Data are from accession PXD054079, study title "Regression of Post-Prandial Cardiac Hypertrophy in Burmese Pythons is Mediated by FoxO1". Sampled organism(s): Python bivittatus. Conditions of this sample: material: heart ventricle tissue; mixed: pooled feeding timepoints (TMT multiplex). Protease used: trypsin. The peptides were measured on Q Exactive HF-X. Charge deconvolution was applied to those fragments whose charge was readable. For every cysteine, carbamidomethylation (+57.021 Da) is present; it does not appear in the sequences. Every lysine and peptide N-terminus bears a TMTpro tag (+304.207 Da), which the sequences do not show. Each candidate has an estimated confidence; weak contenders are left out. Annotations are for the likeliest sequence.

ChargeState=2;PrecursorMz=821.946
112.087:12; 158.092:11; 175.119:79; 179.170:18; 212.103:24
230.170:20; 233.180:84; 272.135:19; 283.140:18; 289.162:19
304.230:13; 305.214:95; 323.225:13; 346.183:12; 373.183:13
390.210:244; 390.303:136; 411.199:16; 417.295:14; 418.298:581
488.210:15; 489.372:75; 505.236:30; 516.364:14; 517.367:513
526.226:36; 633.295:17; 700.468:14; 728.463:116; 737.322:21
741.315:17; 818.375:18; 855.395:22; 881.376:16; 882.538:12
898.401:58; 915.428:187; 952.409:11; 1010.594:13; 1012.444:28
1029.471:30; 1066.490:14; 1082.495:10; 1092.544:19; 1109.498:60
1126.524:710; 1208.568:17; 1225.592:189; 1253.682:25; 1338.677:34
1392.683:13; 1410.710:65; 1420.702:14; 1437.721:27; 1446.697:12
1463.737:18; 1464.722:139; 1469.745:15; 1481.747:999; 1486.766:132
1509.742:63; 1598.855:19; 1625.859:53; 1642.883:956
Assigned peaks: 175.12: y1+ +R; 289.16: y2+ +N; 390.21: y3+ +T; 505.24: y4+ +D; 633.30: y5+ +Q; 818.38: y7+ +GQ; 915.43: y8+ +P; 1029.47: y9+ +N; 1126.52: y10+ +P; 1225.59: y11+ +V; 418.30: b1+ +L; 517.37: b2+ +V; 728.46: b4+ +PN; 882.54: b6+ +PG; 1010.59: b7+ +Q; 1253.68: b9+ +QD; 158.09: y1-NH3+; 272.14: y2-NH3+; 373.18: y3-NH3+; 488.21: y4-NH3+; 898.40: y8-NH3+; 1012.44: y9-NH3+; 1109.50: y10-NH3+; 1208.57: y11-NH3+; 390.30: a1+; 489.37: a2+; 700.47: a4+; 1642.88: parent+; 212.10: internal PN; 283.14: internal PGQ; 411.20: internal PGQQ; 526.23: internal PGQQD; 112.09: R-NH3 immonium; 305.21: intact tag
Match: LVPNPGQQDTNR (99%)
Calculated mass: 1641.8759 Da; Matched intensity: 70%; Cleavages seen: 11 of 11; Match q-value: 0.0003; Species: Python bivittatus; Measured neutral mass: 1641.877 Da; Residues the ladder does not order: none